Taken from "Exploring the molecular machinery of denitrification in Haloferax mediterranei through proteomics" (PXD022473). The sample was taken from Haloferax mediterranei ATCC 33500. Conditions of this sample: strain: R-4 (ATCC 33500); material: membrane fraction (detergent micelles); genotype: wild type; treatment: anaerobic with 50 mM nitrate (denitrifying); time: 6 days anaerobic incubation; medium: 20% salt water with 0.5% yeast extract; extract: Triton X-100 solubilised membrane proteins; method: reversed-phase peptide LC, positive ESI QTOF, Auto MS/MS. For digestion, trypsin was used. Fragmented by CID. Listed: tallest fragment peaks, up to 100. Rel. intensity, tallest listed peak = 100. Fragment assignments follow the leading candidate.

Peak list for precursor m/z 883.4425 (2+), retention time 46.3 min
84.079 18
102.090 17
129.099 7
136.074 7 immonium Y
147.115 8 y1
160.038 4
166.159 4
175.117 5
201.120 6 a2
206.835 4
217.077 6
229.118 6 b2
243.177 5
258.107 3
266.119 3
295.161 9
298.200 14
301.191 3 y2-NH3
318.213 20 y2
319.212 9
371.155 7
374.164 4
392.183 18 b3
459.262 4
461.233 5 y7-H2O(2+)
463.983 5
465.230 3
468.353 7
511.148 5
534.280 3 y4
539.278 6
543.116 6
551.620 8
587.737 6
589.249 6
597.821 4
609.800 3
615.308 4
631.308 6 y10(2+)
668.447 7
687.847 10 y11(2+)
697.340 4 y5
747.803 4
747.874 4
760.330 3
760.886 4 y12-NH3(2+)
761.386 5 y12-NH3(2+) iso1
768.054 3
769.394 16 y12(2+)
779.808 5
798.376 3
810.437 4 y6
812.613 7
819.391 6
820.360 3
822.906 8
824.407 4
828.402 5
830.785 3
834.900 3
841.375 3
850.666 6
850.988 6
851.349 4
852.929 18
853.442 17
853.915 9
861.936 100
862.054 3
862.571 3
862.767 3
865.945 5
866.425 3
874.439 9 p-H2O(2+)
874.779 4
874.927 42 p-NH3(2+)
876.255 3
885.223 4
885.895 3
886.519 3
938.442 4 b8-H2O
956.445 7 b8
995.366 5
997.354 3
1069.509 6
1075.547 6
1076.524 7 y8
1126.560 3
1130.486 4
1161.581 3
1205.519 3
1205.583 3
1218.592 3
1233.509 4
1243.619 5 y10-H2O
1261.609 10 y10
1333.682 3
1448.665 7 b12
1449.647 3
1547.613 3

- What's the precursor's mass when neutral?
  (m/z − 1.00728) × 2 = 1764.870 Da.

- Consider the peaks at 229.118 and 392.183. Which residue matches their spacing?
  Gap 163.065: tyrosine (Y), residue mass 163.063.

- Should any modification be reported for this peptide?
  Yes. Modification list: carbamylation on K13.

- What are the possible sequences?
  1. EVYIGQHELYTDK[Carbamyl]K (strong, 85%)